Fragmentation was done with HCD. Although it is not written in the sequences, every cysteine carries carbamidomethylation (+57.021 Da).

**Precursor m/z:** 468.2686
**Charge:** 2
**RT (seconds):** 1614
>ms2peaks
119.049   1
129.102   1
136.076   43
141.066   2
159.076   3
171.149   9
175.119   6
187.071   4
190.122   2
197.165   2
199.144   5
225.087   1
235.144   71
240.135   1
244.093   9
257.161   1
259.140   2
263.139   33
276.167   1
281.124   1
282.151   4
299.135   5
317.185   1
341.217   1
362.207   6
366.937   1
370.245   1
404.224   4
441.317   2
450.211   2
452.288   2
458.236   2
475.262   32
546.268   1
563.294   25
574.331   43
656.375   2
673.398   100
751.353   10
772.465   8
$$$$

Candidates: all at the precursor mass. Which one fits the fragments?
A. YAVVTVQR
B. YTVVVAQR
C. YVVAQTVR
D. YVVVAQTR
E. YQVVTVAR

D - YVVVAQTR. Counting the matched b and y ions gives 2 for A, 2 for B, 6 for C, 9 for D and 2 for E.

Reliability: very high
Assigned peaks: Y immonium (136.076); int VV-CO (171.149); y1+ (175.119); int VV (199.144); a2+ (235.144); y2-NH3+ (259.140); b2+ (263.139); y2+ (276.167); b3+ (362.207); y3+ (404.224); y4-NH3+ (458.236); y4+ (475.262); y5+ (574.331); y6-NH3+ (656.375); y6+ (673.398); y7+ (772.465)